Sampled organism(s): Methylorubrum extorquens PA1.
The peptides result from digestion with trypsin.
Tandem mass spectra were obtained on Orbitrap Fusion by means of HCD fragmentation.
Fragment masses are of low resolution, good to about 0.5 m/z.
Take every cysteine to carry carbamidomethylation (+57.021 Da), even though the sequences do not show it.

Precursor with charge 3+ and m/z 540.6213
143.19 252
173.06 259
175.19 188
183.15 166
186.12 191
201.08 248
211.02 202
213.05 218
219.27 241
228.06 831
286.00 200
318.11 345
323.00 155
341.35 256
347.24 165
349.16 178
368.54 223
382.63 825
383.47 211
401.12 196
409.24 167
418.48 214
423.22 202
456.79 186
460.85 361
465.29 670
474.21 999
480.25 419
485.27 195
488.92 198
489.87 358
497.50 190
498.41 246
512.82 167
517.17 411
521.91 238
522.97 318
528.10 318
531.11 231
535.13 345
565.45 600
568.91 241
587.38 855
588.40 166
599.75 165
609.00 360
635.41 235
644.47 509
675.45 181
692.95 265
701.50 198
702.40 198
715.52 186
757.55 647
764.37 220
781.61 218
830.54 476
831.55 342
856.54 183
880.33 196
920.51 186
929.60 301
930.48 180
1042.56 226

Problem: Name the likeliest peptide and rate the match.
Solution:
* ERHPDEVGLLGLER (99%)

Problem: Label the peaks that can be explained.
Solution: 175.19: y1; 318.11: b5^2; 382.63: b6^2; 423.22: b3; 460.85: b8^2; 474.21: y4; 517.17: b9^2; 587.38: y5; 588.40: y5 13C; 599.75: y11^2; 635.41: b5; 757.55: y7; 764.37: b6; 856.54: y8; 920.51: b8